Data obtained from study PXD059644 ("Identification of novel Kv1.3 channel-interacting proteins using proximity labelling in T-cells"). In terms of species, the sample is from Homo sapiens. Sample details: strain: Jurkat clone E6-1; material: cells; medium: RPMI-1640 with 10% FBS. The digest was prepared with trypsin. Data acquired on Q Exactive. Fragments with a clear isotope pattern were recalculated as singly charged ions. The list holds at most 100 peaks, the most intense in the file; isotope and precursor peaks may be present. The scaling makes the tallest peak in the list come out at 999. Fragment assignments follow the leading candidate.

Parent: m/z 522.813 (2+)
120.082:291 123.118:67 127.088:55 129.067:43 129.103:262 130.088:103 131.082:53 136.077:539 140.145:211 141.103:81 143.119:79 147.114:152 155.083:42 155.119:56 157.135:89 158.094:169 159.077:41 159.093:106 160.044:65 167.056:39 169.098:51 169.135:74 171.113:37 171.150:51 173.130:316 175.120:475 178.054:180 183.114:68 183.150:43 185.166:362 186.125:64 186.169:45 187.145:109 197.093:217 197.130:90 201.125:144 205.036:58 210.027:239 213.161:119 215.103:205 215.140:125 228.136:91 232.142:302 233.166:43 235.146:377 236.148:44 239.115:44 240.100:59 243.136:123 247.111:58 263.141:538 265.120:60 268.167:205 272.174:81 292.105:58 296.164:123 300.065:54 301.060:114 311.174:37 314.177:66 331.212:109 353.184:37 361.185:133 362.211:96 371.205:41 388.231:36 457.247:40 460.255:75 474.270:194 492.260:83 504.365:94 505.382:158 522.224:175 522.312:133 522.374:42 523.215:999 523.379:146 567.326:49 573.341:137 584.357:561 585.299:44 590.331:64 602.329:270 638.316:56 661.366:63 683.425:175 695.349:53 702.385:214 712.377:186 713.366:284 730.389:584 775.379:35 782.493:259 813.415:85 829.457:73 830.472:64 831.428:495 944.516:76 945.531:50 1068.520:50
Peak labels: imm(Y) (136.077), y1-NH3 (158.094), y1 (175.120), a2 (235.146), a2 isotope (236.148), b2 (263.141), int(PVGG) (311.174), y3 (331.212), b3 (362.211), y4-NH3 (371.205), y4 (388.231), y6-NH3 (567.326), y6 (584.357), y7 (683.425), y8 (782.493)
Proposed peptide: VYVVPVGGVR (99%)
Chemical formula: C49H81N13O12; Calculated mass: 1043.6128 Da; Matched intensity: 24%; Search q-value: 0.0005; From protein: Actin maturation protease (ACTMAP, Q5BKX5); Location: 325-334; Protein's organism: Homo sapiens; Neutral mass: 1043.611 Da